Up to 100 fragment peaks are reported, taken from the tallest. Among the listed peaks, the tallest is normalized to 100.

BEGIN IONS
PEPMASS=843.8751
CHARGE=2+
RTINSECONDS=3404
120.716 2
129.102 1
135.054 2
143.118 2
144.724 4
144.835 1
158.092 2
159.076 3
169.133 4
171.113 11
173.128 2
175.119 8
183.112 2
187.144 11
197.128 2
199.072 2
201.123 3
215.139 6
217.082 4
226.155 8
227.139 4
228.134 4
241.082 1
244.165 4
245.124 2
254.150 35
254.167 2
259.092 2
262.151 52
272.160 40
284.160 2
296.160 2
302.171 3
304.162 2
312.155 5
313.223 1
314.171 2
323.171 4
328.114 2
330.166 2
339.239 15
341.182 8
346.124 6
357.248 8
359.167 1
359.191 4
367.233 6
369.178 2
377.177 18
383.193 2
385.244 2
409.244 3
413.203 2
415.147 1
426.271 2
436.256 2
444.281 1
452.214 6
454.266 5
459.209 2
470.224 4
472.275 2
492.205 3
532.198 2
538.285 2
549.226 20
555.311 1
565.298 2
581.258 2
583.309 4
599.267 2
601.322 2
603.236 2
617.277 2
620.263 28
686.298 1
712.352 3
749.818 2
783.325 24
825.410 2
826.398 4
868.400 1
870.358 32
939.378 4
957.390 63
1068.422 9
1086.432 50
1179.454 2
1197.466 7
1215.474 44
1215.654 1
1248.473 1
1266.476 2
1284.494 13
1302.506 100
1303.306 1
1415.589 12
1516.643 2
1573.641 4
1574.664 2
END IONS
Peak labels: 175.12 -> y1 +R, 262.15 -> y2 +S, 377.18 -> y3 +D, 492.21 -> y4 +D, 549.23 -> y5 +G, 620.26 -> y6 +A, 783.33 -> y7 +Y, 870.36 -> y8 +S, 957.39 -> y9 +S, 1086.43 -> y10 +E, 1215.47 -> y11 +E, 1302.51 -> y12 +S, 1415.59 -> y13 +L, 1516.64 -> y14 +T, 171.11 -> b2 +LG, 272.16 -> b3 +T, 385.24 -> b4 +L, 472.28 -> b5 +S, 601.32 -> b6 +E, 158.09 -> y1-NH3, 245.12 -> y2-NH3, 359.17 -> y3-H2O, 532.20 -> y5-NH3, 603.24 -> y6-NH3, 939.38 -> y9-H2O, 1068.42 -> y10-H2O, 1197.47 -> y11-H2O, 1284.49 -> y12-H2O, 749.82 -> y14-H2O^2, 254.15 -> b3-H2O, 367.23 -> b4-H2O, 454.27 -> b5-H2O, 583.31 -> b6-H2O, 712.35 -> b7-H2O, 143.12 -> a2, 244.17 -> a3, 357.25 -> a4, 444.28 -> a5, 159.08 -> internal GT, 173.13 -> internal LS-CO, 183.11 -> internal LS-H2O, 187.14 -> internal TL-CO, 197.13 -> internal TL-H2O, 199.07 -> internal SE-H2O, 201.12 -> internal LS, 215.14 -> internal TL, 217.08 -> internal SE, 241.08 -> internal EE-H2O, 259.09 -> internal EE, 284.16 -> internal TLS-H2O, 302.17 -> internal TLS, 312.16 -> internal LSE-H2O, 328.11 -> internal SEE-H2O, 330.17 -> internal LSE, 346.12 -> internal SEE, 359.19 -> internal GTLS, 459.21 -> internal LSEE
Suggested sequence: LGTLSEESSYAGDDSR
Conf.: confident
Modifications: none; Molecular formula: C68H107N19O31; Calculated monoisotopic mass: 1685.7380 Da; Explained intensity: 85%; Taxon: Marchantia polymorpha; Order not shown by the fragments: L1-G2

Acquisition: Taxonomy: Marchantia polymorpha. Protein digestion was performed with trypsin. Tandem mass spectra were obtained on Orbitrap Exploris 480 by means of HCD fragmentation.